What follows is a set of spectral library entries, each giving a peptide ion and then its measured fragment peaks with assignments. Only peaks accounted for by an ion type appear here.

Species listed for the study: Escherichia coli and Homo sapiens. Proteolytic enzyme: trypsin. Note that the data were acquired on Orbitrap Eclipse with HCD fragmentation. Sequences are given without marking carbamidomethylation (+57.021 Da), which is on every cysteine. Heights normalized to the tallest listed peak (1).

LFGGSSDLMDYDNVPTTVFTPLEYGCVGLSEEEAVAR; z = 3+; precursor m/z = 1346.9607
171.112;0.123 <internal GL>
175.118;0.240 <y1>
181.097;0.095 <internal PT-H2O>
183.149;0.204 <internal PL-CO>
199.107;0.118 <internal PT>
201.123;0.132 <internal TV>
205.095;0.084 <internal FG>
211.143;0.248 <internal PL>
246.156;0.311 <y2>
282.145;0.365 <internal PTT-H2O>
300.154;0.188 <internal PTT>
340.187;0.350 <internal PLE>
345.225;0.135 <y3>
399.224;0.137 <internal VPTT>
416.261;0.232 <y4>
546.294;0.135 <internal PTTVF>
674.348;0.172 <y6>
803.389;0.148 <y7>
890.419;0.503 <y8>
908.411;0.163 <b9>
939.948;0.291 <y17++>
990.467;0.102 <y18++>
1003.502;0.154 <y9>
1023.446;0.092 <b10>
1060.526;1.000 <y10>
1159.594;0.221 <y11>
1319.611;0.145 <y12>
1376.645;0.519 <y13>
1514.641;0.313 <b14>
1515.653;0.505 <b14 iso1>
1539.711;0.442 <y14>
1668.764;0.149 <y15>
1878.888;0.368 <y17>
Match confidence: confident, 99%